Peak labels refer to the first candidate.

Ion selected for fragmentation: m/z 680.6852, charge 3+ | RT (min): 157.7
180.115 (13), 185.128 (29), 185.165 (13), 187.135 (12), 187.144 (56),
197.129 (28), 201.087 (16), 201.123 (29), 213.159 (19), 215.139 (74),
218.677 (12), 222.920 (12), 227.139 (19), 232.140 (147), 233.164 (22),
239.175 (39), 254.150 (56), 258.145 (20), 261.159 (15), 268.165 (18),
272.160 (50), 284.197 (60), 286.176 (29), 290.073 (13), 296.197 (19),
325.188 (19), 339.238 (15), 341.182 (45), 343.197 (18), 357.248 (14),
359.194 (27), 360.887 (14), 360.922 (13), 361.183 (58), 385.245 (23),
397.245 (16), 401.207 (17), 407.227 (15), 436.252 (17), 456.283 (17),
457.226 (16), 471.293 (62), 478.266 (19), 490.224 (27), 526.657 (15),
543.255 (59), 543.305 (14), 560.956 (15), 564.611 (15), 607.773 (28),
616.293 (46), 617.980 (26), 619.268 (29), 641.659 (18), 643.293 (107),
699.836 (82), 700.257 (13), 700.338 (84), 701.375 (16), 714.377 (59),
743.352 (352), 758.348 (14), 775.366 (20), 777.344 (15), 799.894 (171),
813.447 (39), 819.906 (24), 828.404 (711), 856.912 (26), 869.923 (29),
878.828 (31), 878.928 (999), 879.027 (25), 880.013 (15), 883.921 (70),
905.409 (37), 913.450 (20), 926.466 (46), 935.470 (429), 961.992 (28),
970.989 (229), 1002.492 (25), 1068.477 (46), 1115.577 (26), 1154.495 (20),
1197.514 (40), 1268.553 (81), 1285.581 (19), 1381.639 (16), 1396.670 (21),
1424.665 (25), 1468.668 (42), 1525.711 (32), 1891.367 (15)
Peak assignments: 232.14 is y2 | 361.18 is y3 | 490.22 is y4 | 619.27 is y5 | 775.37 is y6 | 543.26 is y8(2+) | 607.77 is y9(2+) | 1285.58 is y10 | 643.29 is y10(2+) | 699.84 is y11(2+) | 743.35 is y12(2+) | 799.89 is y13(2+) | 828.40 is y14(2+) | 878.93 is y15(2+) | 935.47 is y16(2+) | 970.99 is y17(2+) | 284.20 is b3 | 385.25 is b4 | 758.35 is y6-NH3 | 905.41 is y7-NH3 | 1068.48 is y8-NH3 | 1197.51 is y9-NH3 | 1268.55 is y10-NH3 | 1381.64 is y11-NH3 | 1468.67 is y12-NH3 | 869.92 is y15-H2O(2+) | 926.47 is y16-H2O(2+) | 961.99 is y17-H2O(2+) | 357.25 is a4 | 185.13 is AL internal | 187.14 is LT-CO internal | 197.13 is LT-H2O internal | 201.09 is AE internal | 201.12 is LS internal | 215.14 is LT internal | 254.15 is LTG-H2O internal | 258.15 is GLS internal | 268.17 is ALT-H2O internal | 272.16 is LTG internal | 286.18 is ALT internal | 343.20 is ALTG internal | 359.19 is TGLS internal | 700.34 is y11(2+) isotope
Rank 1: VALTGLSIAEYFREEEGR - 0.99
Modifications: none
Formula: C90H142N24O30
Calculated monoisotopic mass: 2039.0324 Da
Share of listed intensity explained: 79%
Backbone bonds with an ion: 15 of 17
Organism: Chlorobaculum tepidum
Observed mass: 2039.034 Da
Order not shown by the fragments: Y11-F12, G17-R18

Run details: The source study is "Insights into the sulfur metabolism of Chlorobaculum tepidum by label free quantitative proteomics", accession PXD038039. Sample organism: Chlorobaculum tepidum TLS. The sample: material: whole cell lysate; time: 40 hours post incubation. Protease for the digest: trypsin. The fragmentation method was HCD.